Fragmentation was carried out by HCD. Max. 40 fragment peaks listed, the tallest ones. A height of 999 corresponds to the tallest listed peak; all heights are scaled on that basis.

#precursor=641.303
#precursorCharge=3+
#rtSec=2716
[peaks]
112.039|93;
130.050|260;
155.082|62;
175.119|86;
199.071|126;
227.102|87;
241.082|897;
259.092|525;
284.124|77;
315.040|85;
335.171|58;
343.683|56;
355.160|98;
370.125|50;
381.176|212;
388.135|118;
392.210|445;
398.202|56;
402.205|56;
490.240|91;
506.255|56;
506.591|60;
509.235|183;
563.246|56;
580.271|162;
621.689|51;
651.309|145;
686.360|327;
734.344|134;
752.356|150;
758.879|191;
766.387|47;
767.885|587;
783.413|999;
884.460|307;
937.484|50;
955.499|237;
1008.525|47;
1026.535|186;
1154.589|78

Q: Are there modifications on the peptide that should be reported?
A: Yes, as follows: acetylation on the N-terminus.

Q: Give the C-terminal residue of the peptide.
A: Arginine, R.

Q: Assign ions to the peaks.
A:
y1	175.119
y3	490.240
y5	686.360
y5++	343.683
y6	783.413
y6++	392.210
y7	884.460
y8	955.499
y9	1026.535
y10	1154.589
y14++	767.885
b1	130.050
b2	259.092
b3	388.135
y5-NH3++	335.171
y6-NH3	766.387
y8-H2O	937.484
y9-H2O	1008.525
y14-H2O++	758.879
b2-H2O	241.082
b3-H2O	370.125
internal PG	155.082
internal EP	227.102
internal EPG	284.124
internal PEQ	355.160
internal EPGP	381.176
internal PGPEQ	509.235
internal PGPEQA	580.271

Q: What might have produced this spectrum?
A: (ac)-SEEPGPEQAATPPVWER [confident]

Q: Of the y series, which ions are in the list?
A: y1, y3, y5, y6, y7, y8, y9, y10 and y14.

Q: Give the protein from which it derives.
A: Zinc finger protein 414 (ZNF414, Q96IQ9), residues 42 to 58.